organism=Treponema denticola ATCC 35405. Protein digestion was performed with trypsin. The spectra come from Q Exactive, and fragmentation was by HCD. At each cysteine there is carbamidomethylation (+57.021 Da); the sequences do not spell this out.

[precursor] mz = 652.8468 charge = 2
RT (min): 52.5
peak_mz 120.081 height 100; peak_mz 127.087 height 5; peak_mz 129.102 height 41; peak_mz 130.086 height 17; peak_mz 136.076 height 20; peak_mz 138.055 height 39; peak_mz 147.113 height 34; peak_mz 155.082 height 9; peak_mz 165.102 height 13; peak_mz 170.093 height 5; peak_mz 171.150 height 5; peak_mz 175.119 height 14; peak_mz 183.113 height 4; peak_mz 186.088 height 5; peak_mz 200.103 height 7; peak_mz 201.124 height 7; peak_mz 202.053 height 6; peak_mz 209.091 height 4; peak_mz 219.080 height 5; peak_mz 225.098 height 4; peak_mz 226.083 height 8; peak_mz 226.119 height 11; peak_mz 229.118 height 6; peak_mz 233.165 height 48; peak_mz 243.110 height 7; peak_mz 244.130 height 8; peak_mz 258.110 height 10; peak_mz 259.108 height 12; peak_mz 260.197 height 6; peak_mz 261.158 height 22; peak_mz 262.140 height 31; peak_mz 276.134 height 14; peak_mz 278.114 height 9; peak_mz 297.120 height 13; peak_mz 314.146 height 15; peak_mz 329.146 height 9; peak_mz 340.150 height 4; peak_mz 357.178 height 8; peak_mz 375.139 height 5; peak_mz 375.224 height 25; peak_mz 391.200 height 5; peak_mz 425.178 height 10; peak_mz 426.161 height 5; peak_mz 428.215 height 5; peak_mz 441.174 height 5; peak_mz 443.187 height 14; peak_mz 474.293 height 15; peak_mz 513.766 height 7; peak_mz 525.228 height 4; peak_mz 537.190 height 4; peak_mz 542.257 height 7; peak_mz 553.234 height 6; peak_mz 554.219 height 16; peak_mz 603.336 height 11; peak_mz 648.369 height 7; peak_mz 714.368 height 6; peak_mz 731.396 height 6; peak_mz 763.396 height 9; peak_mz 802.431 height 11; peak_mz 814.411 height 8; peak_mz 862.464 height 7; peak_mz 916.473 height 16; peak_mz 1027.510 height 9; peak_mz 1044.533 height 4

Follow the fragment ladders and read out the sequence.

Precursor m/z 652.8468, charge 2+, neutral mass 1303.679 Da.

We read the y series from the C-terminus, starting from water plus a proton (19.018):
y1 147.113: +128.095 = K
y2 262.140: +115.027 = D
y3 375.224: +113.084 = L/I
y4 474.293: +99.069 = V
y5 603.336: +129.043 = E
y6 731.396: +128.060 = Q
y7 802.431: +71.035 = A
y8 916.473: +114.042 = N
y9 1044.533: +128.060 = Q
Delta mass, final y ion to intact peptide (MH+): 260.15 = a gap that fits F + L/I (order open)

The steps fix (260.15 Da)QNAQEVLDK, where a mass stands for residues that they leave open. Leu and Ile weigh the same, so both are written L.

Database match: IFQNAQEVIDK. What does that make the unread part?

260.15: IF, 260.152 by calculation
Whole peptide: calculated 1303.677 Da, measured 1303.679.

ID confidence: 99%
Ion assignments: 120.081 Imm-F | 129.102 y1-H2O | 130.086 y1-NH3 | 147.113 y1 | 186.088 internal NA | 200.103 internal AQ | 201.124 internal EV-CO | 229.118 internal EV | 233.165 a2 | 243.110 internal QN | 244.130 y2-H2O | 258.110 internal QE | 261.158 b2 | 262.140 y2 | 276.134 internal FQ | 314.146 internal QNA | 329.146 internal AQE | 357.178 internal QEV | 375.224 y3 | 428.215 internal AQEV | 443.187 internal NAQE | 474.293 y4 | 513.766 y9-H2O²⁺ | 603.336 y5 | 714.368 y6-NH3 | 731.396 y6 | 802.431 y7 | 916.473 y8 | 1027.510 y9-NH3 | 1044.533 y9